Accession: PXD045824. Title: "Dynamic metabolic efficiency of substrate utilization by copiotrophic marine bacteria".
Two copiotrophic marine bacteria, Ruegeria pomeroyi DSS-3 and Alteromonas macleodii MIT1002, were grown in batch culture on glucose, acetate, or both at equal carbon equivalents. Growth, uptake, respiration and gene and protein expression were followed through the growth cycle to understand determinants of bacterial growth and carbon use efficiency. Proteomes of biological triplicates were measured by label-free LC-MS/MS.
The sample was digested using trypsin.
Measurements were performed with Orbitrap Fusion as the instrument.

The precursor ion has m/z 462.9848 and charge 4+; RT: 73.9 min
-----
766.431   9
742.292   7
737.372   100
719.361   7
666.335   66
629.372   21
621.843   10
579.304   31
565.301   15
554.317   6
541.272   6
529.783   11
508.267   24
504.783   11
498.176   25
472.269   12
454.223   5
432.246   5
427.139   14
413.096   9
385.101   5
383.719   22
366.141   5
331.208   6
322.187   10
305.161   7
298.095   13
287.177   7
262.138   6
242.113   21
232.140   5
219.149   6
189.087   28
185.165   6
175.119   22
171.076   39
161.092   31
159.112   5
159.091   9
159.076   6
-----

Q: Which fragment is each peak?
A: 175.119 (y1), 232.140 (y2), 331.208 (y3), 629.372 (y6), 766.431 (y7), 383.719 (y7^2), 504.783 (y9^2), 554.317 (y10^2), 298.095 (b2), 427.139 (b3), 498.176 (b4), 742.292 (b6)

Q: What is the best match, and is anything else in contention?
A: C(cam)HEAPFVLEHGQIVGR
Conf.: 99%
Next best: none found

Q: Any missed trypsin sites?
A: No, none.

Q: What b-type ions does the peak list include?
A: b2, b3, b4 and b6.

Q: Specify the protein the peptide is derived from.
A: 2''-deoxycytidine 5''-triphosphate deaminase-like protein (SPO2498, Q5LQJ2, Ruegeria pomeroyi), residues 307 to 322.